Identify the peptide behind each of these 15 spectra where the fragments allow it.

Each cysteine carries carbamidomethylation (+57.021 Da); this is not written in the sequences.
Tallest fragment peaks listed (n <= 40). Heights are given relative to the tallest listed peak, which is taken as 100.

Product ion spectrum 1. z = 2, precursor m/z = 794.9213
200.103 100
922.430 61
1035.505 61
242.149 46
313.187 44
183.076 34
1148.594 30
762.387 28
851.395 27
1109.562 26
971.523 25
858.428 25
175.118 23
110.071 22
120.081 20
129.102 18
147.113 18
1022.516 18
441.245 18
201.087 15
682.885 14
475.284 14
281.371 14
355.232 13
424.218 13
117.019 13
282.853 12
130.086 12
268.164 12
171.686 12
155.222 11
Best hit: AQLQILANM(ox)DSQLK - almost certain
Modified residues: oxidation on M9
Species: Homo sapiens
Fragment annotation:
200.103  b2
922.430  y8
1035.505  y9
242.149  internal QL
313.187  b3
183.076  b2-NH3
1148.594  y10
851.395  y7
971.523  y9-CH4SO
858.428  y8-CH4SO
129.102  y1-H2O
147.113  y1
441.245  b4
475.284  y4
355.232  internal LQI
424.218  b4-NH3
130.086  y1-NH3

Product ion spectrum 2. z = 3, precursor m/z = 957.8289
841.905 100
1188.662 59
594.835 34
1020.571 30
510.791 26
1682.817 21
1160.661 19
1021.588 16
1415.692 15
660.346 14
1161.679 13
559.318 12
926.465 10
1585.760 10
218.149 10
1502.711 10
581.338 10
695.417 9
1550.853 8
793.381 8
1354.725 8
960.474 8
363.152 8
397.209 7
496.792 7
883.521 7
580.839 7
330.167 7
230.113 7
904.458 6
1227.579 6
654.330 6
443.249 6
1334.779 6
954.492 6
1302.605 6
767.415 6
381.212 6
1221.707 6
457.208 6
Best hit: unidentified

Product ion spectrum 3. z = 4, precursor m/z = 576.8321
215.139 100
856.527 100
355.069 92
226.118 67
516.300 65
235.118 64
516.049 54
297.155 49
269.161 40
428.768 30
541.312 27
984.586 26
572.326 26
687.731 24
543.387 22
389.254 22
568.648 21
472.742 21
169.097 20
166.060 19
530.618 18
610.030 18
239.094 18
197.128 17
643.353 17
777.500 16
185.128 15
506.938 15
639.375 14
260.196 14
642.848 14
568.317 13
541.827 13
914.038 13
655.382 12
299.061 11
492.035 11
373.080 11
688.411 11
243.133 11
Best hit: not identified

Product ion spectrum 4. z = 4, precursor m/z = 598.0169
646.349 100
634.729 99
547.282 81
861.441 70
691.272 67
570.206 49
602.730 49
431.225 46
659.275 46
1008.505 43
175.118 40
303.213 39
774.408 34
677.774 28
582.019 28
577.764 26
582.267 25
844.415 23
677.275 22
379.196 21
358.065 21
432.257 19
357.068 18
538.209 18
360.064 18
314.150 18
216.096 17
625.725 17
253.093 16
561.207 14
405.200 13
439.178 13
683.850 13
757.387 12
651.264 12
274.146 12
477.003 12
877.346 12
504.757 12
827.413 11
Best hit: HDKYM(ox)ADM(ox)DELFSQVDEKR - almost certain
Modified residues: oxidation on M5 and oxidation on M8
Species: Homo sapiens
Fragment annotation:
646.349  y5
634.729  b10²⁺
547.282  y4
861.441  y7
570.206  b9²⁺
431.225  y7²⁺
1008.505  y8
175.118  y1
303.213  y2
774.408  y6
582.019  prec-CH4SO⁴⁺
582.267  prec-CH4SO⁴⁺+i
844.415  y7-NH3
379.196  y6-NH3²⁺
432.257  y3
216.096  internal SQ
625.725  b10-H2O²⁺
253.093  b2
561.207  b9-H2O²⁺
439.178  b7²⁺
757.387  y6-NH3
274.146  y4²⁺
877.346  b7
504.757  y8²⁺

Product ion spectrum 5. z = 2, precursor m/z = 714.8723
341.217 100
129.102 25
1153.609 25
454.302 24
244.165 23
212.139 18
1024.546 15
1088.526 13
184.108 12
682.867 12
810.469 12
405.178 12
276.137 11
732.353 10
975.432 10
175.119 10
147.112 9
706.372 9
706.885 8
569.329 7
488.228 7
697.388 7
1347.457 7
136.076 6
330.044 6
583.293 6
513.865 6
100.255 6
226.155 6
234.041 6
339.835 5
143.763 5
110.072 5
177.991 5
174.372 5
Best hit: M(ox)KEDVLQDLPPK - almost certain
Modified residues: oxidation on M1
Species: Homo sapiens
Fragment annotation:
341.217  y3
129.102  y1-H2O
1153.609  y10
454.302  y4
244.165  y2
212.139  b2-CH4SO
1024.546  y9
1088.526  b9
682.867  prec-CH4SO²⁺
810.469  y7
405.178  b3
276.137  b2
732.353  b6
975.432  b8
147.112  y1
569.329  y5
488.228  b8²⁺
697.388  y6
226.155  y2-H2O

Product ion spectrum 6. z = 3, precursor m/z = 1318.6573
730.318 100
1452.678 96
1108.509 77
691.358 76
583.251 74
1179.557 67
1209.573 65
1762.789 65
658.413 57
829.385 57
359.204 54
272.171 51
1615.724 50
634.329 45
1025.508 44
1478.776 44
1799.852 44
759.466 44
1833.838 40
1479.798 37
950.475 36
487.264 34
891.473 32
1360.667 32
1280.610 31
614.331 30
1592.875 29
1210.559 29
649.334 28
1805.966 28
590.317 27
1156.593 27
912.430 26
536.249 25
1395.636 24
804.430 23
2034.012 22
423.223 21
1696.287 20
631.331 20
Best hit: TTWFIM(ox)GILNPAQGFLLSLAFYGWTGCSLGFQSPR isolated at M+1 - highly likely
Modified residues: oxidation on M6
Species: Homo sapiens
Fragment annotation:
1452.678  y13
1108.509  y10
691.358  y6
1209.573  y11
1762.789  y15
359.204  y3
272.171  y2
1615.724  y14
634.329  y5
1833.838  y16
487.264  y4
891.473  y8
614.331  internal PAQGFL
1210.559  y11+i
649.334  b5
536.249  b4
1395.636  y12
804.430  y7
2034.012  y18
631.331  b5-H2O

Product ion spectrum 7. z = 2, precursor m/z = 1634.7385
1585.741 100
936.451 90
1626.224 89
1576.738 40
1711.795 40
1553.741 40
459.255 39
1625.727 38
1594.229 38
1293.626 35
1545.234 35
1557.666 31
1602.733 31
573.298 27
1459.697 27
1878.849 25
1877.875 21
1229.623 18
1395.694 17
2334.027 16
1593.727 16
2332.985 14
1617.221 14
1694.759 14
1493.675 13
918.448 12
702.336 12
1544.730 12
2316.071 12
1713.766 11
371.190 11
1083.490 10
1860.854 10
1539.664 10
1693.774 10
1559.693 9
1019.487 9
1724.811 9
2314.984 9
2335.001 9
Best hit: no confident match

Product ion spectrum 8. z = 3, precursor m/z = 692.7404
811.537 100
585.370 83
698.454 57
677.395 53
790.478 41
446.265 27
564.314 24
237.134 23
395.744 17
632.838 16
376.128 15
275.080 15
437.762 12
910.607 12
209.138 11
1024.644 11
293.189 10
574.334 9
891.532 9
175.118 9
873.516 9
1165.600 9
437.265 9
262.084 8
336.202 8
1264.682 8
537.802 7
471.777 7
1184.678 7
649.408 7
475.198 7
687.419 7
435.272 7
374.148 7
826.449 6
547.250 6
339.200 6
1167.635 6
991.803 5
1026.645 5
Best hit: HVVVELITCNVILPLISR isolated at M+1 - almost certain
Modified residues: only the fixed ones
Species: Homo sapiens
Fragment annotation:
811.537  y7
585.370  y5
698.454  y6
677.395  b6
790.478  b7
446.265  b8²⁺
564.314  b5
237.134  b2
395.744  b7²⁺
632.838  b11²⁺
376.128  internal TCN
275.080  internal CN
437.762  b8-H2O²⁺+i
910.607  y8
209.138  a2
1024.644  y9
293.189  y5²⁺
891.532  b8
175.118  y1
873.516  b8-H2O
1165.600  b10
437.265  b8-H2O²⁺
262.084  internal TC
336.202  b3
1184.678  y10
649.408  a6
475.198  internal TCNV
435.272  b4
374.148  internal CNV
339.200  b6²⁺

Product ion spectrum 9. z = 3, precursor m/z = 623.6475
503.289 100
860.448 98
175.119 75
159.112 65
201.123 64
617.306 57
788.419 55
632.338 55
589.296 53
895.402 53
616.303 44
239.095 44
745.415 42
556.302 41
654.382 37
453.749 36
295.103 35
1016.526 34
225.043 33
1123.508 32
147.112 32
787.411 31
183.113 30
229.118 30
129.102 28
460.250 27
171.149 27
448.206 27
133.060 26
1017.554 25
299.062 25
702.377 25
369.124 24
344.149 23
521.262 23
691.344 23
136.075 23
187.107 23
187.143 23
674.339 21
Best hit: VEHPVEM(ox)GLDLEQSLR isolated at M+1 - almost certain
Modified residues: oxidation on M7
Species: Homo sapiens
Fragment annotation:
503.289  y4
860.448  y7
175.119  y1
201.123  a2
617.306  prec-H2O³⁺
632.338  y5
589.296  y10²⁺
895.402  b8
745.415  y6
1123.508  b10
229.118  b2
448.206  b8²⁺
691.344  b6

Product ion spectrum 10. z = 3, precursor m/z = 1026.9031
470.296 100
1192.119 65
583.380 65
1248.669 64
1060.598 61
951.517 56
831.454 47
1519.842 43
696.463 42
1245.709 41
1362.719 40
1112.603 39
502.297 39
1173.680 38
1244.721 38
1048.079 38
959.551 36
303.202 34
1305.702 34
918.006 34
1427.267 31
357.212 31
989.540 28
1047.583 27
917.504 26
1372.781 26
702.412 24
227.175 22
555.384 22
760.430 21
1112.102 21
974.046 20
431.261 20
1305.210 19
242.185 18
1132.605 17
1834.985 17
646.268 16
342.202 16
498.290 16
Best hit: ILKDILCEFLSNIFQALTKETVAQGVK - almost certain
Modified residues: only the fixed ones
Species: Homo sapiens
Fragment annotation:
470.296  b4
1192.119  y21²⁺
583.380  b5
1248.669  y22²⁺
1060.598  y10
951.517  y25³⁺
831.454  y8
1519.842  y14
696.463  b6
1245.709  y12+i
1362.719  y24²⁺
1112.603  y20²⁺+i
502.297  y5
1173.680  y11
1244.721  y12
1048.079  y19²⁺+i
959.551  y9
303.202  y3
1305.702  y23²⁺+i
918.006  y17²⁺+i
357.212  internal LKD
1047.583  y19²⁺
917.504  y17²⁺
1372.781  y13
702.412  y7
227.175  b2
555.384  a5
760.430  y14²⁺
1112.102  y20²⁺
974.046  y18²⁺
431.261  y4
1305.210  y23²⁺
242.185  internal LK
1132.605  b9
1834.985  b15
342.202  internal DIL

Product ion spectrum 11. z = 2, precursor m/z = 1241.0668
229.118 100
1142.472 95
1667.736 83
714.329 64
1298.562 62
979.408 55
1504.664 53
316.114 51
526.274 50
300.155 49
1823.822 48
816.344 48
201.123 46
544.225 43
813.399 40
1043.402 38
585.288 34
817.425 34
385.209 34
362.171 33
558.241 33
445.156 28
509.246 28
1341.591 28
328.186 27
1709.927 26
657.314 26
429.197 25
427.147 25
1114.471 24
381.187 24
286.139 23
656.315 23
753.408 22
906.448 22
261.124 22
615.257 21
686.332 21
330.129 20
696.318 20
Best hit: unassigned

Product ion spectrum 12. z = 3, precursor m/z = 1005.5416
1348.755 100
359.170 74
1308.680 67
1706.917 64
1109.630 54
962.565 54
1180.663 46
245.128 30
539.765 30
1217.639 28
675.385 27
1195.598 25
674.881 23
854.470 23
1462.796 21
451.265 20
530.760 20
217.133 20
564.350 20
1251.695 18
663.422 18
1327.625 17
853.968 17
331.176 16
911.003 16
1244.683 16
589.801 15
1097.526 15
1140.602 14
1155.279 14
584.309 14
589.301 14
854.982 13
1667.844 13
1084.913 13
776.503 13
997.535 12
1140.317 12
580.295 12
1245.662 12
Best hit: none found

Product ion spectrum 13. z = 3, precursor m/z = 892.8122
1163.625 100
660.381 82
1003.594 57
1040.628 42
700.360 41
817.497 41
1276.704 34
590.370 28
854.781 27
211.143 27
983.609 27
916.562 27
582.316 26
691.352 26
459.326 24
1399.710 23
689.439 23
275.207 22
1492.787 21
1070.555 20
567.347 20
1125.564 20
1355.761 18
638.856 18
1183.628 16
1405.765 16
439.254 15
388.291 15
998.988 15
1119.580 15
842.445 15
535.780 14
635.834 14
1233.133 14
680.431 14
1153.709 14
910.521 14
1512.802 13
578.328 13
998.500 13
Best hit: LPLDKITECLSELCSVQVMALKK isolated at M+1 - almost certain
Modified residues: only the fixed ones
Species: Homo sapiens
Fragment annotation:
1163.625  y10
1003.594  y9
700.360  b12²⁺
817.497  y7
1276.704  y11
590.370  y5
854.781  y22³⁺
211.143  b2
916.562  y8
582.316  y10²⁺
691.352  b12-H2O²⁺
459.326  y4
1399.710  b12
689.439  y6
275.207  y2
1492.787  y13
1070.555  b9
567.347  b5
638.856  y11²⁺
1183.628  b10
1405.765  y12
439.254  b4
388.291  y3
998.988  y17²⁺+i
535.780  b9²⁺
635.834  b11²⁺
1233.133  y21²⁺
680.431  b6
910.521  b8
1512.802  b13
998.500  y17²⁺

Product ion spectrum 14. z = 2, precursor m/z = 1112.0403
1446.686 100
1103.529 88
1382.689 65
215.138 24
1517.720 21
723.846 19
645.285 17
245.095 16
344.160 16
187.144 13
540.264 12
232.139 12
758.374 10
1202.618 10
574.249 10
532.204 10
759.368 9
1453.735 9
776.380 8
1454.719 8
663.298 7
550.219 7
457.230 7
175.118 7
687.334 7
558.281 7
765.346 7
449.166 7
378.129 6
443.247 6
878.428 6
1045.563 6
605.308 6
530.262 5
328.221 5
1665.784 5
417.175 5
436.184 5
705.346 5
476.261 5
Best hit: TLLDDFAPM(ox)VPQLCEMLGR isolated at M+1 - almost certain
Modified residues: oxidation on M9
Species: Homo sapiens
Fragment annotation:
1446.686  y12
1103.529  y9
1382.689  y12-CH4SO
215.138  b2
1517.720  y13
723.846  y12²⁺
245.095  internal PM(ox)
344.160  internal PM(ox)V
187.144  a2
540.264  b5-H2O
232.139  y2
758.374  b7-H2O
1202.618  y10
759.368  y13²⁺
1453.735  y13-CH4SO
776.380  b7
1454.719  y13-CH4SO+i
457.230  internal LLDD
175.118  y1
687.334  b6-H2O
558.281  b5
765.346  y6
449.166  internal DDFA
378.129  internal DDF
443.247  b4
878.428  y7
605.308  y5
328.221  b3
705.346  b6
476.261  y4

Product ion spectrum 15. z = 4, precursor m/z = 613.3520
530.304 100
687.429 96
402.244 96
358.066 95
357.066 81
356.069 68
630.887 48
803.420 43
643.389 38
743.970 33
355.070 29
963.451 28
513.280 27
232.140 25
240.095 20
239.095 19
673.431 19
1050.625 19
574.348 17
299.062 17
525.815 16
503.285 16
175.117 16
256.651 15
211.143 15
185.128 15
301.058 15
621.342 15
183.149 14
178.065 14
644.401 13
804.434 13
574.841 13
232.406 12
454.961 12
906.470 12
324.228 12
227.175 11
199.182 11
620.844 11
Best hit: TSSKVIIAHLPLLICCLQGLGR isolated at M+1 - almost certain
Modified residues: only the fixed ones
Species: Homo sapiens
Fragment annotation:
530.304  y5
687.429  b13²⁺
402.244  y4
630.887  b12²⁺
803.420  y7
643.389  y6
743.970  b14²⁺
963.451  y8
513.280  y5-NH3
232.140  y2
1050.625  b10
574.348  b11²⁺
525.815  b10²⁺
503.285  b5
175.117  y1
211.143  internal LP
185.128  internal IA
183.149  internal LP-CO
644.401  y6+i
804.434  y7+i
574.841  b11²⁺+i
324.228  internal LPL
227.175  internal II
199.182  internal II-CO

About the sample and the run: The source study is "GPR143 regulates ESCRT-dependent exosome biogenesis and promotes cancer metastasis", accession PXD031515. Source organism: Homo sapiens. Mass spectrometer used: Q Exactive.